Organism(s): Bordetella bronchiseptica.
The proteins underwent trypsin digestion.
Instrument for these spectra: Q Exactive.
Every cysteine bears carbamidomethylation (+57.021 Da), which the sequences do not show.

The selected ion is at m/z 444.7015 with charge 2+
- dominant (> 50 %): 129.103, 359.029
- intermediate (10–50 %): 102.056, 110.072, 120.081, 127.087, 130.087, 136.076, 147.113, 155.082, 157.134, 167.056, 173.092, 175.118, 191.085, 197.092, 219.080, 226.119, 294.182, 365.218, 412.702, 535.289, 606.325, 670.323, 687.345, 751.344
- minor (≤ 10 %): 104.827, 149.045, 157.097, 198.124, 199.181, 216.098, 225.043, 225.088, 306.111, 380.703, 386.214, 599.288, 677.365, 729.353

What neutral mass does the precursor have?
Taking the proton mass 1.00728 off the m/z and then multiplying by 2 gives 887.388 Da.

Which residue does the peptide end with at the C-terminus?
Lysine (K)

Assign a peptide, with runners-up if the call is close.
M(+15.99)AASM(+15.99)AFK [99%]

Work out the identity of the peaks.
immonium F	120.08
y1-H2O	129.10
y1-NH3	130.09
y1	147.11
b2-CH4SO	155.08
a2	191.09
b2	219.08
b3-CH4SO	226.12
y2	294.18
int(ASM(+15.99))	306.11
y3	365.22
prec-CH4SO^2+	412.70
y5-CH4SO	535.29
y5	599.29
y6-CH4SO	606.33
y6	670.32
y7-CH4SO	677.37